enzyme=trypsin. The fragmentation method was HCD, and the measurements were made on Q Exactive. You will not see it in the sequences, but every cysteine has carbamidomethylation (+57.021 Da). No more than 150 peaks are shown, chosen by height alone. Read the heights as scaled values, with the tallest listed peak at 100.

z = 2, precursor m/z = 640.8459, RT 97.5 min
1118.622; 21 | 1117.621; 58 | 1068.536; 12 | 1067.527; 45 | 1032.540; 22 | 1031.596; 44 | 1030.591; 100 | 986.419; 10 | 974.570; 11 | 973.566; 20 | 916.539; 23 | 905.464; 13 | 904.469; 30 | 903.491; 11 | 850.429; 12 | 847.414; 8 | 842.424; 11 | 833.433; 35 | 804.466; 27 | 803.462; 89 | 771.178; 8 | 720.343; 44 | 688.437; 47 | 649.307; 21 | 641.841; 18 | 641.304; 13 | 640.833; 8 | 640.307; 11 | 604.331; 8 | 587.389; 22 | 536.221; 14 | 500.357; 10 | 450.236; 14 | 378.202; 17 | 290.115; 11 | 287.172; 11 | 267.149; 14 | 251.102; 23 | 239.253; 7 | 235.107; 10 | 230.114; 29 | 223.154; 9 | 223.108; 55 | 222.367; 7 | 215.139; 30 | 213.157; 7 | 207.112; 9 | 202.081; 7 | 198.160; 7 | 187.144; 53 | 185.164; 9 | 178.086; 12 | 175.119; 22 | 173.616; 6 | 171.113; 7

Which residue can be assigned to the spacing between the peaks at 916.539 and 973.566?
The gap comes to 57.027. The residue that fits is glycine (G), residue mass 57.021.

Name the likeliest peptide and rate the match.
YSGGLDTSIIVR, probability 0.99

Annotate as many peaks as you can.
171.113,internal-GL
175.119,y1
202.081,internal-SGG
223.108,a2
251.102,b2
290.115,b3-18
500.357,y4
587.389,y5
688.437,y6
803.462,y7
804.466,y7 M+1
916.539,y8
973.566,y9
974.570,y9 M+1
1030.591,y10
1031.596,y10 M+1
1117.621,y11
1118.622,y11 M+1

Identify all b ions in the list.
b2.

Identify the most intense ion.
The peak at m/z 1030.591 is the ion y10, which here means the last 10 residues (GGLDTSIIVR), charge 1+.

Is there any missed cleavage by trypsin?
None.